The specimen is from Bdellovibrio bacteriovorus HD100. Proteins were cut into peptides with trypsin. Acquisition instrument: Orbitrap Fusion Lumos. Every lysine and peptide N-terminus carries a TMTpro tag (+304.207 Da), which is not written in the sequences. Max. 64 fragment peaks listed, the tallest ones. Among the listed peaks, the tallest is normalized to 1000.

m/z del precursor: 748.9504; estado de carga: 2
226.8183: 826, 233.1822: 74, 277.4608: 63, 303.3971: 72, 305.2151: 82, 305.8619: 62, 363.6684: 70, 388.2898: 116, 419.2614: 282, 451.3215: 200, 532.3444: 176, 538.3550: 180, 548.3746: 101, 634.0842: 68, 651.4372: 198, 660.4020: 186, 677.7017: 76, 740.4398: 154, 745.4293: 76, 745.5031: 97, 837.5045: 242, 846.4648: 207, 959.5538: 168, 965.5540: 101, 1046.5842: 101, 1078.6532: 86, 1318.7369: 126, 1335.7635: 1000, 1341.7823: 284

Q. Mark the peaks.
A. 451.3215 [y1 +K] | 538.3550 [y2 +S] | 651.4372 [y3 +I] | 837.5045 [y5 +GE] | 965.5540 [y6 +Q] | 1078.6532 [y7 +L] | 419.2614 [b1 +N] | 532.3444 [b2 +L] | 660.4020 [b3 +Q] | 846.4648 [b5 +GE] | 959.5538 [b6 +I] | 1046.5842 [b7 +S] | 740.4398 [prec-17(2+)] | 305.2151 [cleaved tag]

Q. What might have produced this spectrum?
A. NLQGEISK - 0.99

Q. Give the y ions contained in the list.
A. y1, y2, y3, y5, y6 and y7.

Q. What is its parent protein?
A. histidine kinase (Bd3613, Q6MHD7), residues 99 to 106.

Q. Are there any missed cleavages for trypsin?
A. Count: 0.